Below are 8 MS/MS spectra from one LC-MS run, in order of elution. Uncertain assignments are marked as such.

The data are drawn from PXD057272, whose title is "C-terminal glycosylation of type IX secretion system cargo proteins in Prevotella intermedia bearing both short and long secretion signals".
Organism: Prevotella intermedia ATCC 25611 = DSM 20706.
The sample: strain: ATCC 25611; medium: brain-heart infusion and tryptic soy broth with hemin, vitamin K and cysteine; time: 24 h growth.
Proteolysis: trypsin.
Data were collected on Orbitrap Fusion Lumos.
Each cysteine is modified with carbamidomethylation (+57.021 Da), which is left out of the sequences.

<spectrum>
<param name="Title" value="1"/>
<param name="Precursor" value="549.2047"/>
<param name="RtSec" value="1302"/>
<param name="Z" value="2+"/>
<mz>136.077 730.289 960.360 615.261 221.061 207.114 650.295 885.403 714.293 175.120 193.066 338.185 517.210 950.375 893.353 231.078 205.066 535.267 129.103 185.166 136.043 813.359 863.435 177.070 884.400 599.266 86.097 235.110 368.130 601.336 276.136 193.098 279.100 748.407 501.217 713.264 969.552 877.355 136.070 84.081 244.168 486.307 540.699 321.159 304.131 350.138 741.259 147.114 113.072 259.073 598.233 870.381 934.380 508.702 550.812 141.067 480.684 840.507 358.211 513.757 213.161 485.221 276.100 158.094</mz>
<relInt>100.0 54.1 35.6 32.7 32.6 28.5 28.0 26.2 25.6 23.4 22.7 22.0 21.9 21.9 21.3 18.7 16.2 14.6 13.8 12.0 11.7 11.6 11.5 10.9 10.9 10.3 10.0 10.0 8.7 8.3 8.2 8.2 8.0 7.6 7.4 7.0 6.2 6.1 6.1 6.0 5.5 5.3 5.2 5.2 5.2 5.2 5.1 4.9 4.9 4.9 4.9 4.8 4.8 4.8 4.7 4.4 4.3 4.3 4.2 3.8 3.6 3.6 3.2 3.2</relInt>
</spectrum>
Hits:
* M(diox)GYDNM(ox)YR - 90%
PTMs: dioxidation on M1 and oxidation on M6 | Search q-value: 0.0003 | Observed mass: 1096.395 Da | Order taken from the database: none
What each peak is:
y(1) 175.120
y(2) 338.185
y(3) 485.221
y(4) 599.266
y(5) 714.293
y(6) 877.355
y(7) 934.380
b(2) 221.061
y(1)-NH3 158.094
y(2)-NH3 321.159
y(4)-CH4SO 535.267
y(5)-CH4SO 650.295
y(6)-CH4SO 813.359
y(7)-CH4SO 870.381
a(1) 136.043
a(2) 193.066
p-CH4SO++ 517.210
p-NH3++ 540.699
Imm-Y 136.077

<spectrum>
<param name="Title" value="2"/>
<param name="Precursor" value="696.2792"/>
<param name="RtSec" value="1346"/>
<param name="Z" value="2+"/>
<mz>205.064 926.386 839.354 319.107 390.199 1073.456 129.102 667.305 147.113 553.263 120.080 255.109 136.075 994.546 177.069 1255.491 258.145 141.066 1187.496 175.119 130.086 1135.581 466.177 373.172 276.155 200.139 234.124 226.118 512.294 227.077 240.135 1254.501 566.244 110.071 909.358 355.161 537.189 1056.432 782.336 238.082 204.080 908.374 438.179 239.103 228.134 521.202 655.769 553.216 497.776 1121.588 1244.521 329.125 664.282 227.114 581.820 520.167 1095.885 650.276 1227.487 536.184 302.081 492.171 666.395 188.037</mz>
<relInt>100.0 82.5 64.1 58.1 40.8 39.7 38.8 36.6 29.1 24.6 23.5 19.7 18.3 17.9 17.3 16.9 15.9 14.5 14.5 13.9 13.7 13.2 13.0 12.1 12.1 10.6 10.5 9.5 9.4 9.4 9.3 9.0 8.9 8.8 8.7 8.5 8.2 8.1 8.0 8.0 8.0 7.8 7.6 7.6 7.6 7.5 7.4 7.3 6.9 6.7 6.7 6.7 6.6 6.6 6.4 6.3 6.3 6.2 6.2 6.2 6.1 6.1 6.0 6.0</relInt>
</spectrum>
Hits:
* M(ox)GNFSGDNYNEK - 99%
PTMs: oxidation on M1 | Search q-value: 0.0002 | Observed mass: 1390.544 Da | Order taken from the database: none
What each peak is:
y(1) 147.113
y(2) 276.155
y(3) 390.199
y(4) 553.263
y(5) 667.305
y(6) 782.336
y(7) 839.354
y(8) 926.386
y(9) 1073.456
y(10) 1187.496
y(11) 1244.521
b(2) 205.064
b(3) 319.107
b(4) 466.177
y(1)-H2O 129.102
y(1)-NH3 130.086
y(2)-H2O 258.145
y(3)-NH3 373.172
y(5)-NH3 650.276
y(8)-H2O 908.374
y(8)-NH3 909.358
y(9)-NH3 1056.432
y(11)-NH3 1227.487
b(2)-CH4SO 141.066
b(3)-CH4SO 255.109
b(3)-NH3 302.081
b(5)-NH3 536.184
a(2) 177.069
a(4) 438.179
p-CH4SO++ 664.282
int NYNE 521.202
Imm-F 120.080
Imm-Y 136.075

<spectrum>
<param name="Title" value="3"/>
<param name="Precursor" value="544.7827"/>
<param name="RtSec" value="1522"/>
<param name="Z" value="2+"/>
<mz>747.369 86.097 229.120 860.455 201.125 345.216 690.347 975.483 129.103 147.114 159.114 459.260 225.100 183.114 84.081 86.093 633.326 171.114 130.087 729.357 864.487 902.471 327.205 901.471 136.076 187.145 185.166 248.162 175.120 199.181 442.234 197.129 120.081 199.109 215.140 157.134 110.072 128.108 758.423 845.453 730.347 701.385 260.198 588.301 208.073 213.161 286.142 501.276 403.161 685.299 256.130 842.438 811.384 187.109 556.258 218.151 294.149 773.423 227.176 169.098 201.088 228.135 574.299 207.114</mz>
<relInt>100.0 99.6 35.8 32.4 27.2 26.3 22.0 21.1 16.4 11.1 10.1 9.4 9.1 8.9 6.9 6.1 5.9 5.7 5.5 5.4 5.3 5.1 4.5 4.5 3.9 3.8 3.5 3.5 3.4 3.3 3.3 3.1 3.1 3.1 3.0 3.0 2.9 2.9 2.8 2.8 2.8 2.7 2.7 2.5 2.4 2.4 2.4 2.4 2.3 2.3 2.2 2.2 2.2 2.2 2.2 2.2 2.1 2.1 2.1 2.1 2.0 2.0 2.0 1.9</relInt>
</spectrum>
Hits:
* LDIGGSSNPTK - 99%
PTMs: none | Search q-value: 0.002 | Observed mass: 1087.551 Da | Order taken from the database: none
What each peak is:
y(1) 147.114
y(2) 248.162
y(3) 345.216
y(4) 459.260
y(6) 633.326
y(7) 690.347
y(8) 747.369
y(9) 860.455
y(10) 975.483
b(2) 229.120
y(1)-H2O 129.103
y(1)-NH3 130.087
y(3)-H2O 327.205
y(4)-NH3 442.234
y(8)-H2O 729.357
y(8)-NH3 730.347
y(9)-H2O 842.438
a(2) 201.125
int IG 171.114
int PT 199.109
int IGG 228.135
int DIG 286.142
Imm-K-NH3 84.081
Imm-L/I 86.097

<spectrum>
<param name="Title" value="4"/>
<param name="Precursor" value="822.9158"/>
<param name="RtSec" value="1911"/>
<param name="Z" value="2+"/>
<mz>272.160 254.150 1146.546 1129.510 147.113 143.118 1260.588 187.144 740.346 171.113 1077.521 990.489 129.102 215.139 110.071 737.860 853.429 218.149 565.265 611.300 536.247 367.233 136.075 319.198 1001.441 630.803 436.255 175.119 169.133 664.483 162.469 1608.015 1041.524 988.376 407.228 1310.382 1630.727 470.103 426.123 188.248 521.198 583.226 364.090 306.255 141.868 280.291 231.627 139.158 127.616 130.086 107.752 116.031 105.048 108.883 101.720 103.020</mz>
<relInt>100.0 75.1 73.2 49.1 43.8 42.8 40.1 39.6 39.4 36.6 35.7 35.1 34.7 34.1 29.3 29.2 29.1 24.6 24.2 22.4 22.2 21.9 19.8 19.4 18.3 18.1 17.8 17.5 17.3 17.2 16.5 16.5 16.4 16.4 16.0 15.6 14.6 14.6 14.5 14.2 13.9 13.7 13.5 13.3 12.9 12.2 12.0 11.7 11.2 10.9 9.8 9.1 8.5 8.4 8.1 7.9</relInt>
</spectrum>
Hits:
* GITINS(-h2o)SHIEYETAK - 90%
PTMs: dehydration on S6 | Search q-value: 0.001 | Observed mass: 1643.817 Da | Order taken from the database: G1-I2, Y11-E12
What each peak is:
y(1) 147.113
y(2) 218.149
y(3) 319.198
y(5) 611.300
y(6) 740.346
y(7) 853.429
y(8) 990.489
y(9) 1077.521
y(10) 1146.546
y(11) 1260.588
y(11)++ 630.803
y(13)++ 737.860
b(2) 171.113
b(3) 272.160
y(1)-H2O 129.102
y(1)-NH3 130.086
y(10)-NH3 1129.510
y(10)-NH3++ 565.265
b(3)-H2O 254.150
b(4)-H2O 367.233
a(2) 143.118
int IT-CO 187.144
int IT 215.139
Imm-H 110.071
Imm-Y 136.075

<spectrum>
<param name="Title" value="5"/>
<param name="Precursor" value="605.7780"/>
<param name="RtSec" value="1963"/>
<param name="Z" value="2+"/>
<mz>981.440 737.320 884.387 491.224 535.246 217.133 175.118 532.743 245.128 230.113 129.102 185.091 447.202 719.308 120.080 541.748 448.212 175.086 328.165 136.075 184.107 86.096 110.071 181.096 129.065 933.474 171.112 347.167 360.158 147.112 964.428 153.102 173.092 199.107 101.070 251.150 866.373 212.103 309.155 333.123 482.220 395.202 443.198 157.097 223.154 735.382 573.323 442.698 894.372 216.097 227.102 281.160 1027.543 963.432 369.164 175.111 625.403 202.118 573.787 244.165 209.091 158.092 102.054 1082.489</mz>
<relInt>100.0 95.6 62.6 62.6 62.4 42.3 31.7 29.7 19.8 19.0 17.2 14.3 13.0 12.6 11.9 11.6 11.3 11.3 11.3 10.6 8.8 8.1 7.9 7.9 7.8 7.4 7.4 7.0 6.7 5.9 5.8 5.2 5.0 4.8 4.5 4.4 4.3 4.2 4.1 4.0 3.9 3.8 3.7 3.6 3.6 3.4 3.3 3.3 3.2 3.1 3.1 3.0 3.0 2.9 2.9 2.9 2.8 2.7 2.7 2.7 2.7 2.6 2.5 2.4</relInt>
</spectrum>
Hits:
* GATPFW(ox)STGDR - 90%
PTMs: oxidation on W6 | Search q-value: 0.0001 | Observed mass: 1209.541 Da | Order taken from the database: G1-A2, G9-D10
What each peak is:
y(1) 175.118
y(3) 347.167
y(4) 448.212
y(5) 535.246
y(6) 737.320
y(6)++ 369.164
y(7) 884.387
y(7)++ 442.698
y(8) 981.440
y(8)++ 491.224
y(9) 1082.489
y(9)++ 541.748
b(2) 129.065
b(3) 230.113
y(1)-NH3 158.092
y(6)-H2O 719.308
y(6)-H2O++ 360.158
y(7)-H2O 866.373
y(8)-H2O 963.432
y(8)-H2O++ 482.220
y(9)-H2O++ 532.743
b(3)-H2O 212.103
b(4)-H2O 309.155
a(2) 101.070
a(3) 202.118
int TP-CO 171.112
int AT 173.092
int TP-H2O 181.096
int TP 199.107
int PF-CO 217.133
int PF 245.128
int PFW(ox) 447.202
Imm-F 120.080

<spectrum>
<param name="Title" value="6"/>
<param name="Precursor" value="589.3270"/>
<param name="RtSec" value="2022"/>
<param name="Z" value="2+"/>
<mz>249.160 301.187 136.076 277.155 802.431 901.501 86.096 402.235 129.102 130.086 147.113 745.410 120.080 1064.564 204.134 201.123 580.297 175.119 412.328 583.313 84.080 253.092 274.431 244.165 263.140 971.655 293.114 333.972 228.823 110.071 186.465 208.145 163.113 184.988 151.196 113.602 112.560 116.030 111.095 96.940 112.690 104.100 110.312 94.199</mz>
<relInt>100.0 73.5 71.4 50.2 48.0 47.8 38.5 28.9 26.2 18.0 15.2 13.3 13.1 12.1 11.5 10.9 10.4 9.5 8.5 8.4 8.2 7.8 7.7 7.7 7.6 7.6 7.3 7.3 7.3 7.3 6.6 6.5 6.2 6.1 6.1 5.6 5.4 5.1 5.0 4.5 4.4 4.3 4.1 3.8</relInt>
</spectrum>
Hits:
* IYVGSE(me)ITPGK - 85%
PTMs: methylation on E6 | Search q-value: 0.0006 | Observed mass: 1176.639 Da | Order taken from the database: S5-I7
What each peak is:
y(1) 147.113
y(2) 204.134
y(3) 301.187
y(4) 402.235
y(7) 745.410
y(8) 802.431
y(9) 901.501
y(10) 1064.564
b(2) 277.155
y(1)-H2O 129.102
y(1)-NH3 130.086
a(2) 249.160
int YV 263.140
Imm-K-NH3 84.080
Imm-L/I 86.096
Imm-Y 136.076

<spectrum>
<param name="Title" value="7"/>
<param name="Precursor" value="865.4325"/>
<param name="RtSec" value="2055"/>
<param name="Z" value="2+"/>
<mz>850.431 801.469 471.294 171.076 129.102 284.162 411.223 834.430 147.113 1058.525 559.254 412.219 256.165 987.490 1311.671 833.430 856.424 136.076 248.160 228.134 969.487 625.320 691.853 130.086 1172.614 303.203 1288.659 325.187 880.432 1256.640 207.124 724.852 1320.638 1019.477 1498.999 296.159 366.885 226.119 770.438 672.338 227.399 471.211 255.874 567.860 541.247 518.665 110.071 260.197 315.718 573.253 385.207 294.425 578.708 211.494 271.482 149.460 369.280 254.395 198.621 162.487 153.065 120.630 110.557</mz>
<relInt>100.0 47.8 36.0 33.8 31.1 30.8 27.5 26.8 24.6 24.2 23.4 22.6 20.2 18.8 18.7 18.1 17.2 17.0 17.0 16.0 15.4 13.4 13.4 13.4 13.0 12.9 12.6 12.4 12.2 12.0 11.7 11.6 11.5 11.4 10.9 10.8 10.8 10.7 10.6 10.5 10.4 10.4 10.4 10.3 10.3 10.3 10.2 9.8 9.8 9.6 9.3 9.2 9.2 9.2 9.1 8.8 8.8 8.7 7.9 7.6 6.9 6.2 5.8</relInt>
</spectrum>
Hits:
* (ac)-AGIAGM(ox)IAHPQVDYTK - 90%
PTMs: acetylation on the N-terminus and oxidation on M6 | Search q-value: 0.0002 | Observed mass: 1728.850 Da | Order taken from the database: A1-G2, A4-G5, P10-Q11, V12-D13
What each peak is:
y(1) 147.113
y(2) 248.160
y(3) 411.223
y(5) 625.320
y(7) 850.431
y(8) 987.490
y(9) 1058.525
b(2) 171.076
b(3) 284.162
b(5) 412.219
b(6) 559.254
b(7) 672.338
b(9) 880.432
y(1)-H2O 129.102
y(1)-NH3 130.086
y(8)-H2O 969.487
y(12)-CH4SO 1311.671
b(2)-H2O 153.065
b(6)-H2O 541.247
a(3) 256.165
p-CH4SO++ 833.430
p-H2O++ 856.424
int PQ 226.119
int QV 228.134
int PQV 325.187
Imm-H 110.071
Imm-Y 136.076

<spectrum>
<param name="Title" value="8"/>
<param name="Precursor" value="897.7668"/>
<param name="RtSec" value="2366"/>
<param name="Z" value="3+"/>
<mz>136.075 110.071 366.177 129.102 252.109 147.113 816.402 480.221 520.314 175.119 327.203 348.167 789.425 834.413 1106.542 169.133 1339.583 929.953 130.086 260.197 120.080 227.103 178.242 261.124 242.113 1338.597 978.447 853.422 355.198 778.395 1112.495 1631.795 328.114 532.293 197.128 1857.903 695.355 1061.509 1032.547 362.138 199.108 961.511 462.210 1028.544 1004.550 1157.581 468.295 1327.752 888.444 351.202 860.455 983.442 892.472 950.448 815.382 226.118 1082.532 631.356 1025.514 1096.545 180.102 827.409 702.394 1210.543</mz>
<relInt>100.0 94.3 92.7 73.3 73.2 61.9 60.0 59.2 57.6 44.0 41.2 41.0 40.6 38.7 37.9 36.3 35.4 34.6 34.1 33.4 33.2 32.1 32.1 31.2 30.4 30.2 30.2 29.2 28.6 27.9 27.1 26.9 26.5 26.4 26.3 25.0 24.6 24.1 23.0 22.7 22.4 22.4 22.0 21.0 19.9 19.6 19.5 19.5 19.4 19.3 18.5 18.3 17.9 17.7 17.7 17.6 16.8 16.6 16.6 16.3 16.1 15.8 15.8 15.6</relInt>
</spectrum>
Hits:
* EVHNPSGLPEPTM(diox)IEHIEEPYIK - 40%
Observed mass: 2690.279 Da
What each peak is:
y(1) 147.113
y(2) 260.197
y(4) 520.314
y(6) 778.395
y(8) 1028.544
y(13) 1631.795
y(13)++ 816.402
y(15) 1857.903
y(19)++ 1106.542
b(3) 366.177
b(4) 480.221
b(8) 834.413
y(1)-H2O 129.102
y(1)-NH3 130.086
b(3)-H2O 348.167
b(4)-H2O 462.210
int PT 199.108
int PE 227.103
int PSG 242.113
int HN 252.109
int PY 261.124
int PSGL 355.198
int PTM(diox) 362.138
Imm-H 110.071
Imm-Y 136.075